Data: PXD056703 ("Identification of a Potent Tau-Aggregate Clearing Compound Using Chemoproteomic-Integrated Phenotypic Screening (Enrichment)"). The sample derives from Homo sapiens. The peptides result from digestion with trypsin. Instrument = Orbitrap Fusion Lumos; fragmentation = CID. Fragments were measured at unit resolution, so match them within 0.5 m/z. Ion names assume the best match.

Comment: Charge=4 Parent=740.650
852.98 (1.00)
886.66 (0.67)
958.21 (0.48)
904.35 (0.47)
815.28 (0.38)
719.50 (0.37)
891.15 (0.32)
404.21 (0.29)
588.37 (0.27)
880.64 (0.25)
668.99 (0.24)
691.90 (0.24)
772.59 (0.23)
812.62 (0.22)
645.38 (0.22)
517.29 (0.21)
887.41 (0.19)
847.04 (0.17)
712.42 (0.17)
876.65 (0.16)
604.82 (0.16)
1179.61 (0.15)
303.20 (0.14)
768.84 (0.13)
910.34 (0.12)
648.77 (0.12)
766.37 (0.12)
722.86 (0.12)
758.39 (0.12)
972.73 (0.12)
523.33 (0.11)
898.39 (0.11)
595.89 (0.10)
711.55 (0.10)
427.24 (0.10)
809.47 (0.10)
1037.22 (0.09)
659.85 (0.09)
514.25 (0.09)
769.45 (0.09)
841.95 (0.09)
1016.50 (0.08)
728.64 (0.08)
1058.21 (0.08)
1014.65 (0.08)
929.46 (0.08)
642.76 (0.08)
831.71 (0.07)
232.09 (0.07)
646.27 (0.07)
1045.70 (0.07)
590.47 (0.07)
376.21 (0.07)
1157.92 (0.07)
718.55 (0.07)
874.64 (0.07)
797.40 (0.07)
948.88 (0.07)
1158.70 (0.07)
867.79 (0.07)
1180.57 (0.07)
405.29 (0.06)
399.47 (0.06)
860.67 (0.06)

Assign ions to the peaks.
232.09 is y2, 303.20 is y3, 404.21 is y4, 517.29 is y5, 758.39 is y7, 887.41 is y8, 1016.50 is y9, 1179.61 is y10, 590.47 is y10^2, 768.84 is y11^2, 812.62 is y12^2, 876.65 is y13^2, 958.21 is y14^2, 1014.65 is y15^2, 1058.21 is y16^2, 1045.70 is b8, 523.33 is b8^2, 604.82 is b9^2, 668.99 is b10^2, 712.42 is b11^2, 891.15 is b12^2, 972.73 is b13^2, 648.77 is b13^3, 1037.22 is b14^2, 691.90 is b14^3, 815.28 is b17^3, 852.98 is b18^3, 886.66 is b19^3, 910.34 is b20^3, 427.24 is b2-H2O, 645.38 is y6 or b4, 772.59 is y18^3 or b16^3, 405.29 is y4 M+1, 1180.57 is y10 M+1

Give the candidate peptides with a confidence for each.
{"SK[TMT6plex]AEAESLYQSK[TMT6plex]YEELQITAGR": "99%"}

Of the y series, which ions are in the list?
y2, y3, y4, y5, y7, y8, y9, y10, y11, y12, y13, y14, y15 and y16.